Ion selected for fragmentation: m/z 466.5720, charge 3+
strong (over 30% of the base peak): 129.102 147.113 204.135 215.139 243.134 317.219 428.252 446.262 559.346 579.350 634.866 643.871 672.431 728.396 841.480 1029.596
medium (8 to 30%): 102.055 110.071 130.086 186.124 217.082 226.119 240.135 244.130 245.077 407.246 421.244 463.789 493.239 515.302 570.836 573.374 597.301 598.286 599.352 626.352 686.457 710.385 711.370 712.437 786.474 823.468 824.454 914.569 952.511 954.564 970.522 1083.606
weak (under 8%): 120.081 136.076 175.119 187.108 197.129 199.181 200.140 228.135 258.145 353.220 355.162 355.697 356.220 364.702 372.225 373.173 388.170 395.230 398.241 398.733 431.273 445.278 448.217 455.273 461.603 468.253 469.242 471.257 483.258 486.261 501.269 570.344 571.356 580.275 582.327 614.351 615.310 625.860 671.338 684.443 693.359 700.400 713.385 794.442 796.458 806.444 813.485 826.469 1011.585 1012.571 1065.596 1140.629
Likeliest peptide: [Acetyl]-IY[Phospho]VNNLLELKG 99%
Mass error: -4.4 ppm | Explained intensity: 24% | Residues the ladder does not order: I1-N4, K10-G11
Labelled peaks: 204.135: y_2 | 317.219: y_3 | 446.262: y_4 | 559.346: y_5 | 672.431: y_6 | 786.474: y_7 | 186.124: y_2-H2O | 187.108: y_2-NH3 | 428.252: y_4-H2O | 356.220: LLE internal | 102.055: imm. E | 136.076: imm. Y

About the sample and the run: Material from Borreliella burgdorferi was analysed. Sample details: run type: fraction series; strain: B31-5A4; extract: total proteome, high pH reversed-phase fractionation; fraction: fraction 1.